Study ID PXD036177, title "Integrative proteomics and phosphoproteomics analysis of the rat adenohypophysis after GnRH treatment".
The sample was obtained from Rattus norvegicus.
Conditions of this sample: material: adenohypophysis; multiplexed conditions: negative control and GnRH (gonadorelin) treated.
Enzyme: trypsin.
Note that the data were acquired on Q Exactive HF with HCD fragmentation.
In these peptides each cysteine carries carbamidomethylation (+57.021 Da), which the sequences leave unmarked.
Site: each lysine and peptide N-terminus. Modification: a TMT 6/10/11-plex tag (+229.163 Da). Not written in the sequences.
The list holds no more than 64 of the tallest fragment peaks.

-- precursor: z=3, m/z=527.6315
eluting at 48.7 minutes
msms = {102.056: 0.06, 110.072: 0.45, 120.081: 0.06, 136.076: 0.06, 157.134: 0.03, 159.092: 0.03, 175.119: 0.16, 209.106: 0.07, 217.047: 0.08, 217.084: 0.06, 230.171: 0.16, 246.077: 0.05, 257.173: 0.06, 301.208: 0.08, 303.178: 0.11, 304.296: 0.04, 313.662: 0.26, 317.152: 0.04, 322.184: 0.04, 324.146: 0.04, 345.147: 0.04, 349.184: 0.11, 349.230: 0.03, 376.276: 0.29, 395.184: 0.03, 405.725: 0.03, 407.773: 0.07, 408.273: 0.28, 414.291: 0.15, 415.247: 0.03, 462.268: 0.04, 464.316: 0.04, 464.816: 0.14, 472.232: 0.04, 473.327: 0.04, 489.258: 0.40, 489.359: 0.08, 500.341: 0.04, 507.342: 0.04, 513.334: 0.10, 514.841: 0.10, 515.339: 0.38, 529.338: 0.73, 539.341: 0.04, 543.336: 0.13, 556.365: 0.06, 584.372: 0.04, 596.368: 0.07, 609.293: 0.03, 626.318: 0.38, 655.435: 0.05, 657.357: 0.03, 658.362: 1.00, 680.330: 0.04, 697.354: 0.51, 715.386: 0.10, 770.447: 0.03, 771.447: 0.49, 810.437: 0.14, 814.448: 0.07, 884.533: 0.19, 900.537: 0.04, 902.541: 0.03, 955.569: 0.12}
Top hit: ALEDLLAHWQR
Match confidence: near certain
Mods: only the fixed ones; Molecular formula: C69[13C]4H114N19[15N]O19; Monoisotopic mass: 1579.8674 Da; Precursor error: +3.4 ppm; Explained intensity: 64%; Source protein: Spectrin repeat containing nuclear envelope protein 1 (Syne1, A0ABK0LEP2); Measured neutral mass: 1579.873 Da; Order not fixed by the main ion series: none
Ion assignments: 658.362 (b4+), 697.354 (y5+), 771.447 (b5+), 110.072 (imm(H)), 489.258 (y3+), 515.339 (a3+), 626.318 (y4+), 313.662 (y4++), 884.533 (b6+), 175.119 (y1+), 230.171 (cleaved tag), 414.291 (b2+), 810.437 (y6+), 543.336 (b3+), 955.569 (b7+), 349.184 (y5++), 303.178 (y2+), 301.208 (b1+), 209.106 (internal-AH), 102.056 (imm(E)), 472.232 (y3-NH3+), 462.268 (y7++), 324.146 (internal-HW), 680.330 (y5-NH3+), 405.725 (y6++), 159.092 (imm(W)), 609.293 (y4-NH3+), 395.184 (internal-AHW)